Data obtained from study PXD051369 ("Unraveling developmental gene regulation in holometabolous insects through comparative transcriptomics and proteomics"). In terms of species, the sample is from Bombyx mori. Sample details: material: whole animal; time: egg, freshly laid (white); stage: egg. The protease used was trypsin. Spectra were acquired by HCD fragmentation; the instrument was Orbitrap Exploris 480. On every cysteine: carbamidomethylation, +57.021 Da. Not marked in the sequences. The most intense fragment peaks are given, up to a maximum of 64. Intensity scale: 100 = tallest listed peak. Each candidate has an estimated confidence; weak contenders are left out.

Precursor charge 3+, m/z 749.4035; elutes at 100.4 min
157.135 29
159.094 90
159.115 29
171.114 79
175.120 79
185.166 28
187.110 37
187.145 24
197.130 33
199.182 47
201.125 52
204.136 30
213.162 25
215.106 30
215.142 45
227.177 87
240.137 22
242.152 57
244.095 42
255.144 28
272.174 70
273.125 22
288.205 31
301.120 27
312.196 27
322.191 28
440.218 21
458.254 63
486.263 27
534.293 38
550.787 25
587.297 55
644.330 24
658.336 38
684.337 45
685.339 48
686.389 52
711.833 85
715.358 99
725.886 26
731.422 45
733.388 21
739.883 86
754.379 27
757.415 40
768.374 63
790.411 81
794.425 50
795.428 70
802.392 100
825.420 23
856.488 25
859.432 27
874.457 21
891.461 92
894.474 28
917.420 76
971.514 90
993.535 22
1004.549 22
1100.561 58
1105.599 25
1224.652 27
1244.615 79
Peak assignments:
y2-17: 187.110
a2: 201.125
y2: 204.136
b9(2+): 486.263
y6: 534.293
b6: 644.330
y8: 733.388
b7: 757.415
y9: 790.411
b8: 856.488
y10: 891.461
b9: 971.514
y11: 1004.549
y12: 1105.599
b12-18: 1224.652
ID: DLKADTIVDVATLTGAQGTATGK
Estimated confidence: 0.99
Next best: none found
Mods: none; Molecular formula: C95H164N26O36; Bond coverage: 11 of 22; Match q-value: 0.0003; Residues the ladder does not order: D1-T6, V10-A11, A16-Q17, G18-T21, G22-K23